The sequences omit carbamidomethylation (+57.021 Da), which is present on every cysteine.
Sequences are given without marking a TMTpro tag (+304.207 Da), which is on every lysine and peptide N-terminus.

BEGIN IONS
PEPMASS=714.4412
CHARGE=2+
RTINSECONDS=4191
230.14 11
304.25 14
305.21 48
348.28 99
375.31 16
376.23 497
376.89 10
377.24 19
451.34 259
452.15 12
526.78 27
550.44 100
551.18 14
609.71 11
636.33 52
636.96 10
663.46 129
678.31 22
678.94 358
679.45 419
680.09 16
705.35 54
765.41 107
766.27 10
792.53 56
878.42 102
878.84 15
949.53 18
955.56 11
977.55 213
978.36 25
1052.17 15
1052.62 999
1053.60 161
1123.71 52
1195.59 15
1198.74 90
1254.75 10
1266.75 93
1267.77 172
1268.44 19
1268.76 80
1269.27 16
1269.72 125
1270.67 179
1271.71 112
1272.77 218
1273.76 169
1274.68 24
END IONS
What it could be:
* APYELVK | 0.99
Modifications: only the fixed ones
Chemical formula: C55[13C]14H112N10[15N]4O17
Explained intensity: 55%
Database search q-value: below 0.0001
Protein: Pyridoxal 5'-phosphate synthase subunit PdxS (pdxS, A0A291Q494)
Location: 201-207
Measured neutral mass: 1426.868 Da
Order taken from the database: P2-Y3
Fragment assignments:
m/z 451.34: y1
m/z 550.44: y2
m/z 663.46: y3
m/z 792.53: y4
m/z 1052.62: y6
m/z 526.78: y6++
m/z 376.23: b1
m/z 636.33: b3
m/z 765.41: b4
m/z 878.42: b5
m/z 977.55: b6
m/z 348.28: a1
m/z 705.35: p-H2O++
m/z 452.15: y1 M+1
m/z 766.27: b4 M+1
m/z 978.36: b6 M+1
m/z 1053.60: y6 M+1

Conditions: The biological material was derived from Streptomyces formicae. Sample conditions: material: whole-cell biomass; medium: SFM agar; time: 5 days growth. The sample was digested using trypsin. Instrument and fragmentation method: Orbitrap Eclipse, CID. Fragment tolerance: 0.5 m/z.